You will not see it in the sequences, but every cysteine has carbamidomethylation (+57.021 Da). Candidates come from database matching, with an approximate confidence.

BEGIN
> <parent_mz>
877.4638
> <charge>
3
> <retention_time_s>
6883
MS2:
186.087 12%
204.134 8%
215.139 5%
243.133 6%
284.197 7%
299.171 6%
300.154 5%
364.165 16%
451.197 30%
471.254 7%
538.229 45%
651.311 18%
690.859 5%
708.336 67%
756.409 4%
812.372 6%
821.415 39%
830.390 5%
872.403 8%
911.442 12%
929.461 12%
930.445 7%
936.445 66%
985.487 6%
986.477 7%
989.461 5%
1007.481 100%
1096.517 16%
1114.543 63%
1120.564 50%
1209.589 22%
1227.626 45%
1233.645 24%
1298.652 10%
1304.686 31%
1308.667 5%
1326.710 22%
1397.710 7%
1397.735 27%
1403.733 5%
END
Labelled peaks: 186.087 (int. GQ); 204.134 (y2); 215.139 (a2); 243.133 (b2); 284.197 (int. LVA); 299.171 (int. GQL); 300.154 (int. IAD); 364.165 (y3); 451.197 (y4); 538.229 (y5); 651.311 (y6); 690.859 (b14-NH3(2+)); 708.336 (y7); 812.372 (b8-H2O); 821.415 (y8); 830.390 (b8); 911.442 (b9-H2O); 929.461 (b9); 936.445 (y9); 986.477 (b10); 989.461 (y10-H2O); 1007.481 (y10); 1096.517 (b11-H2O); 1114.543 (b11); 1120.564 (y11); 1227.626 (b12); 1233.645 (y12); 1304.686 (y13); 1308.667 (b13-H2O); 1326.710 (b13); 1397.735 (b14)
Potential peptides:
1) ELSEKDGAVGQLVALIADLGLSSCGK - 0.99
Modified residues: only the fixed ones; Theoretical neutral mass: 2629.3633 Da; Precursor mass error: +2.4 ppm; Matched intensity: 91%; Bonds covered: 18 of 25; Protein match: DUF1760-domain-containing protein (SMACR_06706, A0A8S8ZS71); Protein positions: 273-298; Species: Sordaria macrospora; Precursor neutral mass: 2629.370 Da; Stretches of unproven order: E1-L2, S3-A8, G25-K26

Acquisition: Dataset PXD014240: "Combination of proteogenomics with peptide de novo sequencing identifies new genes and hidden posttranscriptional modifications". The sample originates from Sordaria macrospora. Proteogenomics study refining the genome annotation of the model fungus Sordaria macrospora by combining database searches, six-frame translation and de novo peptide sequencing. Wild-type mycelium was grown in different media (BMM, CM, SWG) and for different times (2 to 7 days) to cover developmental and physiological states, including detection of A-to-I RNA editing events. Conditions of this sample: strain: R19027 (wild type); genotype: wild type; genome: PRJNA391581; material: mycelium; time: 7 days; medium: BMM liquid medium; method: trypsin digestion, pH 8. The peptides come from proteins digested with trypsin.